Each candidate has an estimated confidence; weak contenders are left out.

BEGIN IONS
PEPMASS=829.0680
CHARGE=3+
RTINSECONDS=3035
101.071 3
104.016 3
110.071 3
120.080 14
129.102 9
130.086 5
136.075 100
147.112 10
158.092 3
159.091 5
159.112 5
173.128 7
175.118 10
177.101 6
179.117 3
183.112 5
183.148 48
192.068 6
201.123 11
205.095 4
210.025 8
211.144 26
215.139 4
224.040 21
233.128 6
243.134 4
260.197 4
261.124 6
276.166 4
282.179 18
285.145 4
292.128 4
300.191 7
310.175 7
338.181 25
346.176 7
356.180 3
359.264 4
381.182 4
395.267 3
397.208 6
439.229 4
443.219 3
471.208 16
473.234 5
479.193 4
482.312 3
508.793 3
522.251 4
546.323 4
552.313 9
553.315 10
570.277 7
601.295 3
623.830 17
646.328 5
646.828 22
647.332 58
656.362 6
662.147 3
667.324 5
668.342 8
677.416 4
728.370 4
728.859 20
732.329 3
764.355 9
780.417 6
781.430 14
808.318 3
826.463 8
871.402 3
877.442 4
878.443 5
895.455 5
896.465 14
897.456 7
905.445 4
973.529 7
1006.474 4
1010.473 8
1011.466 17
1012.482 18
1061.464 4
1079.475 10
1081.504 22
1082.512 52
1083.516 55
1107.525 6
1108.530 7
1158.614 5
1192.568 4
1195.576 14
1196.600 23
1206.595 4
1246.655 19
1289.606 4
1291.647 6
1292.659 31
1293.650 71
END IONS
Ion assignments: 147.11 y1 +K, 310.18 y2 +Y, 473.23 y3 +Y, 601.30 y4 +Q, 764.36 y5 +Y, 877.44 y6 +I, 439.23 y6++, 1006.47 y7 +E, 1107.53 y8 +T, 1206.60 y9 +V, 1293.65 y10 +S, 647.33 y10++, 1079.48 b10, 1192.57 b11 +I, 129.10 y1-H2O, 130.09 y1-NH3, 1012.48 y17-NH3++, 808.32 b7-H2O, 1061.46 b10-H2O, 282.18 internal VIS-H2O, 300.19 internal VIS, 101.07 imm(Q), 110.07 imm(H), 120.08 imm(F), 136.08 imm(Y), 878.44 y6 iso1, 1108.53 y8 iso1
Top candidate: EFAPHEDPGVISVTEIYQYYK
Assignment confidence: 99%
Mods: none | Elemental formula: C116H165N25O36 | Error: -1.1 ppm | Share of listed intensity explained: 35% | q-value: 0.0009 | Stretches of unproven order: E1-V10
Likely co-fragmented peptide: LSYPIADDLDIYTR (2+), giving 175.12 y1, 201.12 b2, 276.17 y2, 552.31 y4, 780.42 y6, 1010.47 y8, 1291.65 y11

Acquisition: The digesting enzyme was trypsin. The peptides were measured on Q Exactive HF.